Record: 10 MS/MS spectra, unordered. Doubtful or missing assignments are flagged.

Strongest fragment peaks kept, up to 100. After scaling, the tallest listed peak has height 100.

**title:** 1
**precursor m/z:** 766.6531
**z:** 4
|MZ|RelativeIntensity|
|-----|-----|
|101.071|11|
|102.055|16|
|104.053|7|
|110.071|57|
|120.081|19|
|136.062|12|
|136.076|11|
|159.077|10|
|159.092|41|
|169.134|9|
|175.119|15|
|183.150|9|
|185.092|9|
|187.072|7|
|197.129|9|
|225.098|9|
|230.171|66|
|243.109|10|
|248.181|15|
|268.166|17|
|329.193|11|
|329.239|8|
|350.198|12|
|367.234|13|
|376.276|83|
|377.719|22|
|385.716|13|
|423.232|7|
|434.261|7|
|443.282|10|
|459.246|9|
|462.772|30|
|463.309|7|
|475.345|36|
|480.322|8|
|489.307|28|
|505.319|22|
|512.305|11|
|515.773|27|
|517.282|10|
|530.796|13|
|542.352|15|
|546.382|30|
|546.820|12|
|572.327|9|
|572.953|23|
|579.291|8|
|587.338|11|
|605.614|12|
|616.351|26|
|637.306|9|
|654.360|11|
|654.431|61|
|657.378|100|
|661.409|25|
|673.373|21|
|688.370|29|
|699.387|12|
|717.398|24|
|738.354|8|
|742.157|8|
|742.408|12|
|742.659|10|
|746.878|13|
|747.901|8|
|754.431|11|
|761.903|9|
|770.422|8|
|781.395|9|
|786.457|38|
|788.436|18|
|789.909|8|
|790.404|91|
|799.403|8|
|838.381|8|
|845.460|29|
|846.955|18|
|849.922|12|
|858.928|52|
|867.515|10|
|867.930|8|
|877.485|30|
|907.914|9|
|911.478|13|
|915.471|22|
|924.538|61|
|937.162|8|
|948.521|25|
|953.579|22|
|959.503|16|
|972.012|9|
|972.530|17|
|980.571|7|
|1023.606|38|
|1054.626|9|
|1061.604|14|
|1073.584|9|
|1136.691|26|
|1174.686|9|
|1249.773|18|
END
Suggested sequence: [TMT6plex]-VNVDPLGVLIHSDSES[Phospho]DK[TMT6plex]DEK[TMT6plex]
How sure: 55%
Alternatives: [TMT6plex]-VNVDPLGVLIHSDS[Phospho]ESDK[TMT6plex]DEK[TMT6plex] (40%)
Observed mass: 3062.583 Da
Marked peaks for the first candidate: 376.276: y1, 505.319: y2, 489.307: y4++, 546.820: y5++, 738.354: y8++, 907.914: y11++, 605.614: y11+++, 329.239: b1, 443.282: b2, 542.352: b3, 657.378: b4, 754.431: b5, 867.515: b6, 924.538: b7, 1023.606: b8, 1136.691: b9, 1249.773: b10, 746.878: y9-H3PO4++, 790.404: y10-H3PO4++, 858.928: y11-H3PO4++, 915.471: y12-H3PO4++, 972.012: y13-H3PO4++, 742.157: p-H3PO4++++, 268.166: int(PLG), 367.234: int(PLGV), 480.322: int(PLGVL), 102.055: immonium E, 110.071: immonium H, 230.171: intact tag, 742.408: p-H3PO4++++ 13C, 742.659: p-H3PO4++++ 13C2

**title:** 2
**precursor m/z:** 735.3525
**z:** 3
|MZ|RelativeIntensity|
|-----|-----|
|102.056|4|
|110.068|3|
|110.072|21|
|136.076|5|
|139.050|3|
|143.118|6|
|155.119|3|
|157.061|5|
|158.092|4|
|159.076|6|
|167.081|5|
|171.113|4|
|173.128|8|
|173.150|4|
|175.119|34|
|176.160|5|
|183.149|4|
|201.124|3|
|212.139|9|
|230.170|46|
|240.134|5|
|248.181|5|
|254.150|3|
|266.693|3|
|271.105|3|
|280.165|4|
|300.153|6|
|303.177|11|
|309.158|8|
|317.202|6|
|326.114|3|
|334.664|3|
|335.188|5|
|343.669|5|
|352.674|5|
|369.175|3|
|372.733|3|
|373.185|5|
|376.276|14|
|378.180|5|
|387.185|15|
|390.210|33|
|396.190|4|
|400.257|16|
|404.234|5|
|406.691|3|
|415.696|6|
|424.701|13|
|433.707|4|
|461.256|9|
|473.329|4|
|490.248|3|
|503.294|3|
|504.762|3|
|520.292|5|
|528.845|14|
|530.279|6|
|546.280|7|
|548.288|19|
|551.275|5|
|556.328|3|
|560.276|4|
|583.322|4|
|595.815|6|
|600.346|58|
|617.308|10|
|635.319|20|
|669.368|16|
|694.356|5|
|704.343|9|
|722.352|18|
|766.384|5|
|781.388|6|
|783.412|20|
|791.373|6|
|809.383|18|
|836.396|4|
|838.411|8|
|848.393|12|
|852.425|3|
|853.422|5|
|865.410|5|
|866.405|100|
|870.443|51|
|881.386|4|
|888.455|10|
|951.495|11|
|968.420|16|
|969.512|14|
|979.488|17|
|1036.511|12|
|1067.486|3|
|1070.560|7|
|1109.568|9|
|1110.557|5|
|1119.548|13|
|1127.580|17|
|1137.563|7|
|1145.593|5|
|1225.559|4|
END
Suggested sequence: [TMT6plex]-SSGSSSSGLGTVSNS[Phospho]PISQR
How sure: 99%
Elemental formula: C82[13C]4H148N26[15N]O38P
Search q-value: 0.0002
Observed mass: 2203.036 Da
Residues whose order the peaks leave open: N14-S15
Marked peaks: 175.119: y1, 303.177: y2, 390.210: y3, 503.294: y4, 600.346: y5, 881.386: y7, 968.420: y8, 1067.486: y9, 1225.559: y11, 317.202: b1, 404.234: b2, 461.256: b3, 548.288: b4, 635.319: b5, 722.352: b6, 809.383: b7, 866.405: b8, 979.488: b9, 1036.511: b10, 1137.563: b11, 158.092: y1-NH3, 373.185: y3-NH3, 583.322: y5-NH3, 669.368: y6-H3PO4, 335.188: y6-H3PO4++, 783.412: y7-H3PO4, 870.443: y8-H3PO4, 969.512: y9-H3PO4, 1070.560: y10-H3PO4, 1127.580: y11-H3PO4, 530.279: b4-H2O, 617.308: b5-H2O, 704.343: b6-H2O, 791.373: b7-H2O, 848.393: b8-H2O, 1119.548: b11-H2O, 520.292: a4, 694.356: a6, 781.388: a7, 838.411: a8, 951.495: a9, 1109.568: a11, 143.118: int(GL-CO), 159.076: int(GT), 171.113: int(GL), 173.128: int(TV-CO), 201.124: int(TV), 230.170: intact tag

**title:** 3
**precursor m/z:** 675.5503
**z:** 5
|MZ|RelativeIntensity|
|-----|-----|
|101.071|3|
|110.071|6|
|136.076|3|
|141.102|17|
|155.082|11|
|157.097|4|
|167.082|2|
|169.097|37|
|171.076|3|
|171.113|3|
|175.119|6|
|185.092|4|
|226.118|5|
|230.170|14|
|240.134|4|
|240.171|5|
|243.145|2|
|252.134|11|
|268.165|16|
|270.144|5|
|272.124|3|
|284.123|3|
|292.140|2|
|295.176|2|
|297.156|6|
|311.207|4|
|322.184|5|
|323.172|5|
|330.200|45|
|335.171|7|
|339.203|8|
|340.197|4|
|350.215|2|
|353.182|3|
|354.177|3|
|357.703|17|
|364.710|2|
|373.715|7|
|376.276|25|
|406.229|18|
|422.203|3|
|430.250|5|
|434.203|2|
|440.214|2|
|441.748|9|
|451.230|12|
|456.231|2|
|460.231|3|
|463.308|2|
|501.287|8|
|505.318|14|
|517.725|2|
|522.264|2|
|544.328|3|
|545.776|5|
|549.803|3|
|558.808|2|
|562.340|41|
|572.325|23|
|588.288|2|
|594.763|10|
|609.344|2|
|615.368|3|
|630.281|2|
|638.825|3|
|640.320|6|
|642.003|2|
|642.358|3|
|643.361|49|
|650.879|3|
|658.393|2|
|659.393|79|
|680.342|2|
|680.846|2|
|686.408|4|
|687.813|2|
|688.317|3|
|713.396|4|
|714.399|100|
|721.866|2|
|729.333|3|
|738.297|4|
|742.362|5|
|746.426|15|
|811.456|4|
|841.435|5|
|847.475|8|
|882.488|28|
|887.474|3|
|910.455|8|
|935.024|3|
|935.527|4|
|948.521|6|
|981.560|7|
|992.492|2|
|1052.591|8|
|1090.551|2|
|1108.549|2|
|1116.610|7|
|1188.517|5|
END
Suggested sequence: [TMT6plex]-AEAAAAPAVAPGPAQPGHVS[Phospho]PTPATTSPGEK[TMT6plex]
How sure: 70%
Alternatives: [TMT6plex]-AEAAAAPAVAPGPAQPGHVSPT[Phospho]PATTSPGEK[TMT6plex] (25%)
Observed mass: 3372.715 Da
Marked peaks for the first candidate: 376.276: y1, 505.318: y2, 562.340: y3, 659.393: y4, 330.200: y4++, 746.426: y5, 373.715: y5++, 847.475: y6, 948.521: y7, 1116.610: y9, 558.808: y9++, 742.362: y20+++, 430.250: b2, 501.287: b3, 572.325: b4, 643.361: b5, 714.399: b6, 811.456: b7, 882.488: b8, 981.560: b9, 1052.591: b10, 544.328: y3-H2O, 364.710: y5-H2O++, 549.803: y9-H2O++, 887.474: y16-H3PO4++, 615.368: a5, 686.408: a6, 141.102: int(AP-CO), 155.082: int(PG), 157.097: int(SP-CO), 167.082: int(SP-H2O), 169.097: int(AP), 171.113: int(AV), 185.092: int(SP), 226.118: int(QP), 240.134: int(AAP), 252.134: int(PGP), 268.165: int(PAV), 270.144: int(TPA), 272.124: int(EAA), 284.123: int(PGE), 292.140: int(PGH), 297.156: int(PAQ), 323.172: int(APGP), 339.203: int(APAV), 354.177: int(GPAQ), 451.230: int(PGPAQ), 588.288: int(PAQPGH), 101.071: immonium Q, 110.071: immonium H, 230.170: intact tag

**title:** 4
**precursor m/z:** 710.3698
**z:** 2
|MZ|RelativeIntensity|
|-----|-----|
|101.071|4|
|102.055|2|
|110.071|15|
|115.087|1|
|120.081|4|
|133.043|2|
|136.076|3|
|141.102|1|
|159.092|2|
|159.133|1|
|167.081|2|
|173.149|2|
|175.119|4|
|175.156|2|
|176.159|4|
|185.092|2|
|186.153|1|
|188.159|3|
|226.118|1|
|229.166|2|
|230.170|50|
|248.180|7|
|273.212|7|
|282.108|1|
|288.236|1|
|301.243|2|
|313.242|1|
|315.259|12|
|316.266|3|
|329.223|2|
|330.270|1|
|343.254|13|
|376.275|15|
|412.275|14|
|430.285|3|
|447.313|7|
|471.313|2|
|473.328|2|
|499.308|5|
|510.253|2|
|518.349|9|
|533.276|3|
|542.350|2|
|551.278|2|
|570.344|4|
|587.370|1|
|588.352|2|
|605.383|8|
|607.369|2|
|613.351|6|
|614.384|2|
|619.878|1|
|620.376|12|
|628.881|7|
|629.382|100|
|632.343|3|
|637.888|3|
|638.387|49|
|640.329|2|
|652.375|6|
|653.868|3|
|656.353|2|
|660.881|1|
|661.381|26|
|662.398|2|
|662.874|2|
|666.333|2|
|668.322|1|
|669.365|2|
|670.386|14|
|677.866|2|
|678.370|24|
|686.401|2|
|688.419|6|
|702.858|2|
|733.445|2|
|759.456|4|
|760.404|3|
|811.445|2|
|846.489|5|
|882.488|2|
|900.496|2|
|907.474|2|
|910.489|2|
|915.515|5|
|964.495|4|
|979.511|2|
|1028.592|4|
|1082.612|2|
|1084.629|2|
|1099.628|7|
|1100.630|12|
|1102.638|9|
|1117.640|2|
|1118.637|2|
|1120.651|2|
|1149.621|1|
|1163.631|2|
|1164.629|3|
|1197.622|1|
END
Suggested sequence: [TMT6plex]-LS[Phospho]SAM[Oxidation]SAAK[TMT6plex]
How sure: 98%
Elemental formula: C51[13C]8H105N12[15N]2O21PS
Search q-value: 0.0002
Observed mass: 1418.725 Da
Residues whose order the peaks leave open: S3-A4
Marked peaks: 376.275: y1, 447.313: y2, 518.349: y3, 605.383: y4, 910.489: y7, 343.254: b1, 510.253: b2, 668.322: b4, 430.285: y2-NH3, 587.370: y4-H2O, 588.352: y4-NH3, 688.419: y5-CH4SO, 759.456: y6-CH4SO, 846.489: y7-CH4SO, 979.511: y8-H3PO4, 412.275: b2-H3PO4, 499.308: b3-H3PO4, 570.344: b4-H3PO4, 315.259: a1, 640.329: a4, 661.381: p-H3PO4++, 678.370: p-CH4SO++, 230.170: intact tag

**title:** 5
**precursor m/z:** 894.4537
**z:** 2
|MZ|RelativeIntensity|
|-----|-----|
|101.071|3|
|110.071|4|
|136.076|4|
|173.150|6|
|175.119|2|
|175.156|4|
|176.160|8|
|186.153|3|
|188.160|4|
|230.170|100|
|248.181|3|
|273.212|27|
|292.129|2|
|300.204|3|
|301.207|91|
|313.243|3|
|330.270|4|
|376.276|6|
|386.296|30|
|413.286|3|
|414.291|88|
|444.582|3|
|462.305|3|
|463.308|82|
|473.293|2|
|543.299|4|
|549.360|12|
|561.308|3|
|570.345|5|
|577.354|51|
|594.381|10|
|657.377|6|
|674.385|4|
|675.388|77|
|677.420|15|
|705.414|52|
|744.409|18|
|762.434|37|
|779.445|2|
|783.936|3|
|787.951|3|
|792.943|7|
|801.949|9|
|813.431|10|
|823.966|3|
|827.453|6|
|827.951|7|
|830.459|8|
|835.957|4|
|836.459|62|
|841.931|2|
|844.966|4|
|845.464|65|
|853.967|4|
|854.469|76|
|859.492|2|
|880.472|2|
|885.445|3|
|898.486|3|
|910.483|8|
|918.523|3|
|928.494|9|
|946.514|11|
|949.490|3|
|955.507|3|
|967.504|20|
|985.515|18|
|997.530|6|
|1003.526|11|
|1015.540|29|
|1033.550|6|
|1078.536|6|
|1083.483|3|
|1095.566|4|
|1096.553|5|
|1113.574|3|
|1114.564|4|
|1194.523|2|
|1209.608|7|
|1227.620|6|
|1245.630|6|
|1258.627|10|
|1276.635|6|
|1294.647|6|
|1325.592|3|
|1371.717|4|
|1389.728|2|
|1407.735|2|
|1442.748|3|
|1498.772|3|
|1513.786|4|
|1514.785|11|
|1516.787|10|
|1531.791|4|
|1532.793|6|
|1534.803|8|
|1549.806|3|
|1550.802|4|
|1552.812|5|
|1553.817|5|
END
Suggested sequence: [TMT6plex]-AIYQGPSS[Phospho]PDK[TMT6plex]S
How sure: 99%
Elemental formula: C70[13C]8H125N16[15N]2O27P
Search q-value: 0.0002
Observed mass: 1786.893 Da
Residues whose order the peaks leave open: P9-D10
Marked peaks: 463.308: y2, 675.388: y4, 1083.483: y8, 301.207: b1, 414.291: b2, 577.354: b3, 705.414: b4, 762.434: b5, 859.492: b6, 946.514: b7, 1325.592: b10, 841.931: b11++, 561.308: y3-NH3, 657.377: y4-H2O, 744.409: y5-H3PO4, 985.515: y8-H3PO4, 1113.574: y9-H3PO4, 1194.523: y9-NH3, 1276.635: y10-H3PO4, 1389.728: y11-H3PO4, 1015.540: b8-H3PO4, 1227.620: b10-H3PO4, 792.943: b11-H3PO4++, 273.212: a1, 386.296: a2, 549.360: a3, 677.420: a4, 918.523: a7, 845.464: p-H3PO4++, 885.445: p-H2O++, 292.129: int(YQ), 473.293: int(DK[TMT6plex]), 570.345: int(PDK[TMT6plex]), 101.071: immonium Q, 136.076: immonium Y, 230.170: intact tag

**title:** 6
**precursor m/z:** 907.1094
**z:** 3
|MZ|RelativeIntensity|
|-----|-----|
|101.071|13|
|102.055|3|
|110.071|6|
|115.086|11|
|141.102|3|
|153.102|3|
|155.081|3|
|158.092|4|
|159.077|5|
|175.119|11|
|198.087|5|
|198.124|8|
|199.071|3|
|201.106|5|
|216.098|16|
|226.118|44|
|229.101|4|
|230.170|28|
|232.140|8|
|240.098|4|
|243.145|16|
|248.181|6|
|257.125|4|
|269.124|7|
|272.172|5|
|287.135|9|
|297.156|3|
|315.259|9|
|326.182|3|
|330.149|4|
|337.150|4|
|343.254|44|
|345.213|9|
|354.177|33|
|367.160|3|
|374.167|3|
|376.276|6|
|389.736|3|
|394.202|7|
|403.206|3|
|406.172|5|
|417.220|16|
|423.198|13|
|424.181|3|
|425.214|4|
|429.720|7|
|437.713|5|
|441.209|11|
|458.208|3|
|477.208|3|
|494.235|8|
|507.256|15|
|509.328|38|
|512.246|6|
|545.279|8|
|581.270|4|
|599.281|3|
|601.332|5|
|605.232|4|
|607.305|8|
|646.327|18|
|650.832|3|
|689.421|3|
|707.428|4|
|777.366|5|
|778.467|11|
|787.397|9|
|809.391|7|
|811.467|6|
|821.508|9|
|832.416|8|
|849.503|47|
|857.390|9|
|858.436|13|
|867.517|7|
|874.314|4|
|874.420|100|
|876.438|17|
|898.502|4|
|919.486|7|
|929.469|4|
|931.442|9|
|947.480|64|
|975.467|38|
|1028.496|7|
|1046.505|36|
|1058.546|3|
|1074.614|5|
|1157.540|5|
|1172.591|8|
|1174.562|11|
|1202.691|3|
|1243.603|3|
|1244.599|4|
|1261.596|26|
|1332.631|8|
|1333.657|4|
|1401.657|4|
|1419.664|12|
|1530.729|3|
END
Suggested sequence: [TMT6plex]-LPS[Phospho]PTAAPQQSASQATPMTQGQGR
How sure: 99%
Elemental formula: C107[13C]4H185N33[15N]O41PS
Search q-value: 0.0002
Observed mass: 2718.306 Da
Residues whose order the peaks leave open: P2-S3, P4-A6, P8-Q9, G21-Q22
Marked peaks: 175.119: y1, 232.140: y2, 417.220: y4, 545.279: y5, 646.327: y6, 777.366: y7, 874.420: y8, 437.713: y8++, 975.467: y9, 1046.505: y10, 1174.562: y11, 1261.596: y12, 1332.631: y13, 1419.664: y14, 343.254: b1, 607.305: b3, 876.438: b6, 947.480: b7, 1172.591: b9, 158.092: y1-NH3, 857.390: y8-NH3, 1028.496: y10-H2O, 1157.540: y11-NH3, 1401.657: y14-H2O, 509.328: b3-H3PO4, 707.428: b5-H3PO4, 787.397: b5-H2O, 778.467: b6-H3PO4, 858.436: b6-H2O, 849.503: b7-H3PO4, 929.469: b7-H2O, 1074.614: b9-H3PO4, 315.259: a1, 919.486: a7, 159.077: int(SA), 198.087: int(QS-H2O), 198.124: int(PQ-CO), 201.106: int(PM-CO), 216.098: int(QS), 226.118: int(PQ), 229.101: int(PM), 257.125: int(QQ), 269.124: int(QSA-H2O), 287.135: int(QSA), 297.156: int(APQ), 330.149: int(TPM), 354.177: int(PQQ), 374.167: int(QSAS), 425.214: int(APQQ), 441.209: int(PQQS), 458.208: int(PMTQ), 512.246: int(PQQSA), 599.281: int(PQQSAS), 605.232: int(PS[Phospho]PTAA), 101.071: immonium Q, 230.170: intact tag

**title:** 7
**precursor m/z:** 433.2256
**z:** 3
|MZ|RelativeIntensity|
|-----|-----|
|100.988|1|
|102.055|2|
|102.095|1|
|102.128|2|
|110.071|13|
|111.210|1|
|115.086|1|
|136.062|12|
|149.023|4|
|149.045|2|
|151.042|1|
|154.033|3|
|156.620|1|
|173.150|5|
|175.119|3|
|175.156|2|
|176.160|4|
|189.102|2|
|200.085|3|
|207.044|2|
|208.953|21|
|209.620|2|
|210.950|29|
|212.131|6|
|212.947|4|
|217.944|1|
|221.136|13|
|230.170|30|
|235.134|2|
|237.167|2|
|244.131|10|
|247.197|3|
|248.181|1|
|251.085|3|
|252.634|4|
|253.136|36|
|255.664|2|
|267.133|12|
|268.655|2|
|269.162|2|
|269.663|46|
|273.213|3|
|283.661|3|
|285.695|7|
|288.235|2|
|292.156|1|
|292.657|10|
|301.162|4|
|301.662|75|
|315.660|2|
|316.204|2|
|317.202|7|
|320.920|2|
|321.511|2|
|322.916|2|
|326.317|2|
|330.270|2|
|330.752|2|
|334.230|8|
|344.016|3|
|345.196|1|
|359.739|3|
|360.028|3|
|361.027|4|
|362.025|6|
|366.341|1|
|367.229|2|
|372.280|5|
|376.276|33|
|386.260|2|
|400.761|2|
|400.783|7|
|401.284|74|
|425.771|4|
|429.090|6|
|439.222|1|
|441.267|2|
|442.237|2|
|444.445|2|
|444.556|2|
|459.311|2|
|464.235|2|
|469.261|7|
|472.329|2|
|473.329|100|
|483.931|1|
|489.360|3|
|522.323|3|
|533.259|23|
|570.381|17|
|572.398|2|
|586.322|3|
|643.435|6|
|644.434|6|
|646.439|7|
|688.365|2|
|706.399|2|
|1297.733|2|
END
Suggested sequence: [TMT6plex]-SM[Oxidation]S[Phospho]PPPK[TMT6plex]
How sure: 99%
Elemental formula: C48[13C]8H95N10[15N]2O18PS
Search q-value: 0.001
Observed mass: 1296.655 Da
Residues whose order the peaks leave open: S3-P4
Marked peaks: 376.276: y1, 473.329: y2, 237.167: y2++, 570.381: y3, 285.695: y3++, 317.202: b1, 464.235: b2, 533.259: b3-H3PO4, 230.170: intact tag

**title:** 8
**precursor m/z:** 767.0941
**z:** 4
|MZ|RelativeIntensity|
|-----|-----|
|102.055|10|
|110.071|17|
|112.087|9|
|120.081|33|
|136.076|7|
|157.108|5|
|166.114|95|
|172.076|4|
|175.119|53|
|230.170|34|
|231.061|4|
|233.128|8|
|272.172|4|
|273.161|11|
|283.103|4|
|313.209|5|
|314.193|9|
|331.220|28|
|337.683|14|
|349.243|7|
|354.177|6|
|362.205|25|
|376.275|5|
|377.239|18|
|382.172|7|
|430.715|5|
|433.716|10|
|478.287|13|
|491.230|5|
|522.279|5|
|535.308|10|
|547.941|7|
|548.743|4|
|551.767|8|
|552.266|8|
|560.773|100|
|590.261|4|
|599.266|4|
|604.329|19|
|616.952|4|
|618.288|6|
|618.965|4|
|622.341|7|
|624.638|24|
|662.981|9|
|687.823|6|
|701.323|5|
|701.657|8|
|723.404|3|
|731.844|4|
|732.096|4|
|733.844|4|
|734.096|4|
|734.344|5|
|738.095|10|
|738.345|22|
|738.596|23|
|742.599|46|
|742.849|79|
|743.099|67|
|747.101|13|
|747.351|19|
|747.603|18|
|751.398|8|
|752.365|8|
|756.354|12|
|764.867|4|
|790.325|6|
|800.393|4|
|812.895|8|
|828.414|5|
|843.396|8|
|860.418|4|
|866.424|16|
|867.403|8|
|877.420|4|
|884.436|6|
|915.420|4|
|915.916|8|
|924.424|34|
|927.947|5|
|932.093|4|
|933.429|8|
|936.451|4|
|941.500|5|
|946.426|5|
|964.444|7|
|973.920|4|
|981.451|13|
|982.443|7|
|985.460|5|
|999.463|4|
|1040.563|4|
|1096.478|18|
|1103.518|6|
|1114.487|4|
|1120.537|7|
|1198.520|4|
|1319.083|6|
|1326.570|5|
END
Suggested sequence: [TMT6plex]-FTGS[Phospho]FDDDTELHRDPYGEEVDRR
How sure: 95%
Alternatives: [TMT6plex]-FTGSFDDDT[Phospho]ELHRDPYGEEVDRR (5%)
Elemental formula: C125[13C]4H191N35[15N]O49P
Observed mass: 3064.347 Da
Residues whose order the peaks leave open: S4-D6, T9-E10, H12-R13, P15-Y16, G17-E18, V20-D21
Marked peaks for the first candidate: 175.119: y1, 331.220: y2, 166.114: y2++, 273.161: y4++, 337.683: y5++, 860.418: y7, 430.715: y7++, 1120.537: y9, 560.773: y9++, 618.288: y10++, 764.867: y12++, 547.941: y13+++, 936.451: y15++, 624.638: y15+++, 662.981: y16+++, 701.323: y17+++, 377.239: b1, 478.287: b2, 535.308: b3, 157.108: y1-H2O, 313.209: y2-H2O, 314.193: y2-NH3, 843.396: y7-NH3, 1103.518: y9-NH3, 551.767: y9-H2O++, 687.823: y11-NH3++, 756.354: y12-NH3++, 812.895: y13-NH3++, 877.420: y14-NH3++, 927.947: y15-NH3++, 985.460: y16-NH3++, 604.329: b4-H3PO4, 751.398: b5-H3PO4, 866.424: b6-H3PO4, 981.451: b7-H3PO4, 1096.478: b8-H3PO4, 1326.570: b10-H3PO4, 924.424: b14-H3PO4++, 1319.083: b21-H3PO4++, 349.243: a1, 742.599: p-H3PO4++++, 231.061: int(DD), 522.279: int(LHRD), 102.055: immonium E, 110.071: immonium H, 112.087: immonium R-NH3, 120.081: immonium F, 136.076: immonium Y, 230.170: intact tag, 552.266: y9-H2O++ 13C, 701.657: y17+++ 13C, 742.849: p-H3PO4++++ 13C, 743.099: p-H3PO4++++ 13C2

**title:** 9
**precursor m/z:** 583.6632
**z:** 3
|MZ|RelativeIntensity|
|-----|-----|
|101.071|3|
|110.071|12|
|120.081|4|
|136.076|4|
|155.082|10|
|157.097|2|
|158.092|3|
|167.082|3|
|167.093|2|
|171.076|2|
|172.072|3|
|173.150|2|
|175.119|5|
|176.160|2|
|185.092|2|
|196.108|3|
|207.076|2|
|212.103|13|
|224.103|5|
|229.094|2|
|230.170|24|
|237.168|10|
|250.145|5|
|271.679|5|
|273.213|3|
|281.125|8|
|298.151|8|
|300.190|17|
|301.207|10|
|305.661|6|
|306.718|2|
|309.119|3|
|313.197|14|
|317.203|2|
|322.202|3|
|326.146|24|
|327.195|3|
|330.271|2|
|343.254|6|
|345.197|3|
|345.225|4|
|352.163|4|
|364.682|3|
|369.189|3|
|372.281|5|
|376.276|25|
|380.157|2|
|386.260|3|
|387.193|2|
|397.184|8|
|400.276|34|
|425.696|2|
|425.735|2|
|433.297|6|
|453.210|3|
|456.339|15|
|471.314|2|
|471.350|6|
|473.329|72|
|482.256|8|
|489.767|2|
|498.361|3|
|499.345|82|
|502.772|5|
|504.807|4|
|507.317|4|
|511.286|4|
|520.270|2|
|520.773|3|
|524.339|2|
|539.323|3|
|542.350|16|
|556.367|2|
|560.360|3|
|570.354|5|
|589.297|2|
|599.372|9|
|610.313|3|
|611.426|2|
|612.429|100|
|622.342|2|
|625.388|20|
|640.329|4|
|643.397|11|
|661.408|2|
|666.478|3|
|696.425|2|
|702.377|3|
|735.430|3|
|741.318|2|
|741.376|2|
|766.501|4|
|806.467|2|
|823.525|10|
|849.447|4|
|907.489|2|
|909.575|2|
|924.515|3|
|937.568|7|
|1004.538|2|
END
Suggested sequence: [TMT6plex]-AVVLPGGNATS[Phospho]PK[TMT6plex]
How sure: 99%
Elemental formula: C69[13C]8H132N17[15N]2O24P
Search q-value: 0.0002
Observed mass: 1747.968 Da
Residues whose order the peaks leave open: P5-G6
Marked peaks: 376.276: y1, 473.329: y2, 237.168: y2++, 640.329: y3, 741.376: y4, 301.207: b1, 400.276: b2, 499.345: b3, 612.429: b4, 766.501: b6, 823.525: b7, 937.568: b8, 542.350: y3-H3PO4, 271.679: y3-H3PO4++, 643.397: y4-H3PO4, 322.202: y4-H3PO4++, 273.213: a1, 372.281: a2, 471.350: a3, 909.575: a8, 155.082: int(PG), 172.072: int(GN), 212.103: int(PGG), 229.094: int(GGN), 326.146: int(PGGN), 397.184: int(PGGNA), 230.170: intact tag

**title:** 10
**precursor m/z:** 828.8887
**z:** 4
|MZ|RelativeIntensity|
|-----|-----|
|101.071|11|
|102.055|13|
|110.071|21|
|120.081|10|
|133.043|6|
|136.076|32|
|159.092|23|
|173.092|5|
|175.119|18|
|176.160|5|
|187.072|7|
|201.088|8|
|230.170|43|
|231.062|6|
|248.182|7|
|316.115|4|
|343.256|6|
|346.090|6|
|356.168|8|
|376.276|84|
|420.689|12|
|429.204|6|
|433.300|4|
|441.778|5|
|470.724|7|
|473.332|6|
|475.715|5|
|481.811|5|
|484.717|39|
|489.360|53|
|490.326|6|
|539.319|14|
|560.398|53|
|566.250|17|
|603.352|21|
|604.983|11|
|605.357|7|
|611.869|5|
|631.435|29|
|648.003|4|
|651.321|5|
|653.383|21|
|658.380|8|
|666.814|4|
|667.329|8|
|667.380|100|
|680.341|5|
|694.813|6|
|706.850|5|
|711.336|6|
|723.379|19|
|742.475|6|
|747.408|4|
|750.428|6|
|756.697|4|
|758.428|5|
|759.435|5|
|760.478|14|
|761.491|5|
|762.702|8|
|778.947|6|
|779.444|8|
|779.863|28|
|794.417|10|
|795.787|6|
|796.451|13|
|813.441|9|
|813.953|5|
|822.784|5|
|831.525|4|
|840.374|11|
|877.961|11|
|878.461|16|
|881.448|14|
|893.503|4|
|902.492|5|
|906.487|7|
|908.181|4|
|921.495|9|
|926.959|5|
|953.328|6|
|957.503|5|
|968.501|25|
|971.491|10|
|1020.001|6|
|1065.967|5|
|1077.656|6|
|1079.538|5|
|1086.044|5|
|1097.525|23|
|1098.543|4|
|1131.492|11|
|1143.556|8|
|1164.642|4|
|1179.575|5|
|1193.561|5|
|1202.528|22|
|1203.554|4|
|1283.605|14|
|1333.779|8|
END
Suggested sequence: [TMT6plex]-FIDK[TMT6plex]DQQPS[Phospho]GS[Phospho]EGEDDDAEAALK[TMT6plex]
How sure: 99%
Elemental formula: C126[13C]12H219N30[15N]3O56P2
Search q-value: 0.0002
Observed mass: 3311.526 Da
Residues whose order the peaks leave open: F1-I2, D3-K4, P8-A18
Marked peaks: 376.276: y1, 489.360: y2, 560.398: y3, 631.435: y4, 760.478: y5, 490.326: b2, 481.811: b4++, 539.319: b5++, 603.352: b6++, 667.380: b7++, 658.380: b7-H2O++, 316.115: int(EGE), 346.090: int(DDD), 101.071: immonium Q, 102.055: immonium E, 120.081: immonium F, 230.170: intact tag

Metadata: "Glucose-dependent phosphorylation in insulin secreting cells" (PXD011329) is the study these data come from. The sample comes from Rattus norvegicus. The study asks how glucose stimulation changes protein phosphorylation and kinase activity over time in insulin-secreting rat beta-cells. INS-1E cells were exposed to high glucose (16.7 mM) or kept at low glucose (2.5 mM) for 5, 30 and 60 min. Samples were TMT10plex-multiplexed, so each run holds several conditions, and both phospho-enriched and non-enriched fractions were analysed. RIPA lysis, TCEP reduction, iodoacetamide alkylation, methanol/chloroform precipitation, trypsin/LysC digestion, TMT10plex labelling and pooling, TiO2 phosphopeptide enrichment; nano RP-LC MS/MS on an LTQ Orbitrap Elite with C18 PepMap columns. Digestion: trypsin. Instrument of acquisition: LTQ Orbitrap Elite.